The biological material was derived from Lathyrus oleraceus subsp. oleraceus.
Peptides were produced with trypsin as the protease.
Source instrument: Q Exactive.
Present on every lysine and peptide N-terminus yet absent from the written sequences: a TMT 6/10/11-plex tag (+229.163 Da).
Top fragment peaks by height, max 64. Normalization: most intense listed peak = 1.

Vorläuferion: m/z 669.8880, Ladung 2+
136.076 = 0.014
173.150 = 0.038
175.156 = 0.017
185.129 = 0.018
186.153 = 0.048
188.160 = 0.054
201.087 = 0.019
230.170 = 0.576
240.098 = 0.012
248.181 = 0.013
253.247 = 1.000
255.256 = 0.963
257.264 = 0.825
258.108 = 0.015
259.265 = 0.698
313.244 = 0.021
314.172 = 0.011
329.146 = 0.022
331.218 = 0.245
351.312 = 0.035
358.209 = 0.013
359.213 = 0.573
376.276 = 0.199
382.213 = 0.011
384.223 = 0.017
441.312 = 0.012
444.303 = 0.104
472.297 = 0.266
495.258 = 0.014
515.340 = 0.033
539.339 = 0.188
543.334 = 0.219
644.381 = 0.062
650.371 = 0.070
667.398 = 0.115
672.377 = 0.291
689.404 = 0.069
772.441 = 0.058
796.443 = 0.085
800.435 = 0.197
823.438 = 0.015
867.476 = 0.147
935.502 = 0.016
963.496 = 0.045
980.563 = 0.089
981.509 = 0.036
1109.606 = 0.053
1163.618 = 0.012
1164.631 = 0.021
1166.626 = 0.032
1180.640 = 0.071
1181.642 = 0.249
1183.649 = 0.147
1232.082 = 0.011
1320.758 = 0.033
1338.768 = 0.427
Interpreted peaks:
y1+ 376.276
y2+ 539.339
y3+ 667.398
y4+ 796.443
y5+ 867.476
y6+ 980.563
b1+ 359.213
b2+ 472.297
b3+ 543.334
b4+ 672.377
b5+ 800.435
b6+ 963.496
y3-NH3+ 650.371
a1+ 331.218
a2+ 444.303
a3+ 515.340
a4+ 644.381
a5+ 772.441
a6+ 935.502
parent+ 1338.768
IAE internal 314.172
AEQ internal 329.146
imm Y 136.076
whole tag 230.170
Potential peptides:
  EIAEQYK (prob. 0.99)
Formula: C55[13C]8H101N11[15N]2O18 | Theoretical neutral mass: 1337.7597 Da | Neutral mass: 1337.761 Da | Residues the ladder does not order: none